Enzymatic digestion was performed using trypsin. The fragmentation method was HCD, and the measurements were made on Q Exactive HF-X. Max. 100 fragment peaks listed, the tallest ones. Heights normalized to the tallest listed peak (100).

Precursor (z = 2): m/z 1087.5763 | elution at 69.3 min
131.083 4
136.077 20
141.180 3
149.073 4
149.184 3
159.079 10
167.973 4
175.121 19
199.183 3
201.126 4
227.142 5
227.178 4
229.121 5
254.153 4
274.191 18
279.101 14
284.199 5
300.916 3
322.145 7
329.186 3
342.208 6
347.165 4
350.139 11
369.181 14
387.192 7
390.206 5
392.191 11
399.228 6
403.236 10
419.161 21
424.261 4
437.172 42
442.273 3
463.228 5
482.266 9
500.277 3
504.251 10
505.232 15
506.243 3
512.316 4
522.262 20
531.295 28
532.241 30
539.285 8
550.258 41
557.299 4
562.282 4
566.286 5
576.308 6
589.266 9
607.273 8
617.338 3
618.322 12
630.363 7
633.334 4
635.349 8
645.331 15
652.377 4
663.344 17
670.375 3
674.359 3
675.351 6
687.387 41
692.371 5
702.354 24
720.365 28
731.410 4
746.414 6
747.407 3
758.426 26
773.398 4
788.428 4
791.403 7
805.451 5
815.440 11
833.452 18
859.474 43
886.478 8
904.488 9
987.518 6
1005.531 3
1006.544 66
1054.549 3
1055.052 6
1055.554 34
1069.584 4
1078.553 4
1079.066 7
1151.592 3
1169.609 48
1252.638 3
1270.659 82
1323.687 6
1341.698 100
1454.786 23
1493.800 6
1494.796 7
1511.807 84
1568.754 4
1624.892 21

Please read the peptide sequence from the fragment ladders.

The precursor at m/z 1087.5763 with charge 2+ has a neutral mass of 2173.138 Da.

y ladder from the C-terminus, baseline water + proton = 19.018:
y1 175.121: +156.103 = R
y2 274.191: +99.070 = V
y3 403.236: +129.045 = E
y4 531.295: +128.059 = Q
y5 630.363: +99.068 = V
y6 687.387: +57.024 = G
y7 758.426: +71.039 = A
y8 859.474: +101.048 = T
y9 1006.544: +147.070 = F
y10 1169.609: +163.065 = Y
y11 1270.659: +101.050 = T
y12 1341.698: +71.039 = A
y13 1454.786: +113.088 = L/I
y14 1511.807: +57.021 = G
y15 1624.892: +113.085 = L/I
Spacing between the final y ion and MH+: 549.25 = unidentified residues

b series, read from the N-terminus, starting from a proton (1.007):
b2 159.079: +158.072 = a gap that fits A + S, or G + T (order open)
b3 322.145: +163.066 = Y
b4 437.172: +115.027 = D
b5 550.258: +113.086 = L/I
b6 663.344: +113.086 = L/I
b7 720.365: +57.021 = G
b8 833.452: +113.087 = L/I
b9 904.488: +71.036 = A
b10 1005.531: +101.043 = T

That gives {158.072}YDLLGLATYFTAGVQEVR; these steps do not settle the rest. Leu and Ile weigh the same, so both are written L.

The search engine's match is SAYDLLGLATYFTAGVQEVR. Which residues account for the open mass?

158.072 Da is SA, whose residues add up to 158.069.
Peptide mass: 2173.106 Da (calculated).

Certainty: very high
Fragment assignments:
* 131.083 = a2
* 136.077 = imm Y
* 159.079 = b2
* 175.121 = y1
* 199.183 = int(LL-28)
* 201.126 = int(DL-28)
* 227.178 = int(LL)
* 229.121 = int(DL)
* 274.191 = y2
* 279.101 = int(YD)
* 284.199 = int(LLG)
* 322.145 = b3
* 329.186 = int(TAGV)
* 342.208 = int(DLL)
* 350.139 = int(AYD)
* 399.228 = int(DLLG)
* 403.236 = y3
* 419.161 = b4-18
* 437.172 = b4
* 463.228 = int(AYDL)
* 522.262 = a5
* 531.295 = y4
* 550.258 = b5
* 576.308 = y10-18^2
* 630.363 = y5
* 635.349 = a6
* 645.331 = b6-18
* 663.344 = b6
* 687.387 = y6
* 692.371 = a7
* 702.354 = b7-18
* 720.365 = b7
* 747.407 = y14-18^2
* 758.426 = y7
* 805.451 = a8
* 815.440 = b8-18
* 833.452 = b8
* 859.474 = y8
* 886.478 = b9-18
* 904.488 = b9
* 987.518 = b10-18
* 1005.531 = b10
* 1006.544 = y9
* 1079.066 = prec-17^2
* 1151.592 = y10-18
* 1169.609 = y10
* 1252.638 = y11-18
* 1270.659 = y11
* 1323.687 = y12-18
* 1341.698 = y12
* 1454.786 = y13
* 1493.800 = y14-18
* 1494.796 = y14-18 M+1
* 1511.807 = y14
* 1624.892 = y15